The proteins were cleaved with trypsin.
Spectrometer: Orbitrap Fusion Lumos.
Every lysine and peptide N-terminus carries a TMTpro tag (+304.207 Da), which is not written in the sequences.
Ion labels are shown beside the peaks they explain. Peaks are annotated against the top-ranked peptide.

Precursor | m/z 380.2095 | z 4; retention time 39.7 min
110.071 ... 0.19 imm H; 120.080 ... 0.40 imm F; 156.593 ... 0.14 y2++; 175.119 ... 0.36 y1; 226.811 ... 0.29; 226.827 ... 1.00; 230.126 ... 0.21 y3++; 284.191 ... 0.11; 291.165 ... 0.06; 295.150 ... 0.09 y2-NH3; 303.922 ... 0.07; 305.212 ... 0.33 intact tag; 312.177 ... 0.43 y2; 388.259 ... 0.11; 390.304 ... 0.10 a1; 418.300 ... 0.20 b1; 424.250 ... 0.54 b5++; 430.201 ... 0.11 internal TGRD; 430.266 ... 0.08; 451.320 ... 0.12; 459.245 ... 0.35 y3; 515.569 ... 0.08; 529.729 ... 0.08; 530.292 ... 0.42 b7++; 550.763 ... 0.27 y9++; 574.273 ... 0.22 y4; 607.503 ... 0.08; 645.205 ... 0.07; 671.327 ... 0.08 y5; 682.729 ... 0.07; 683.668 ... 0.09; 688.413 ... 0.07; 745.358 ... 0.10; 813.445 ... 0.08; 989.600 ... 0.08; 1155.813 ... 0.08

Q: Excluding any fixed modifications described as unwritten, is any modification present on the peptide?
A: No reportable modification.

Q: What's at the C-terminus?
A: Arginine, i.e. R.

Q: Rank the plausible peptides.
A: LTGRDPDFHR (99%)

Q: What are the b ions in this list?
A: b1, b5 and b7.

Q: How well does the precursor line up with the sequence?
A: By calculation the m/z is 380.2091, which means an error of +1.2 ppm.

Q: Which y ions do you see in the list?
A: y1, y2, y3, y4, y5 and y9.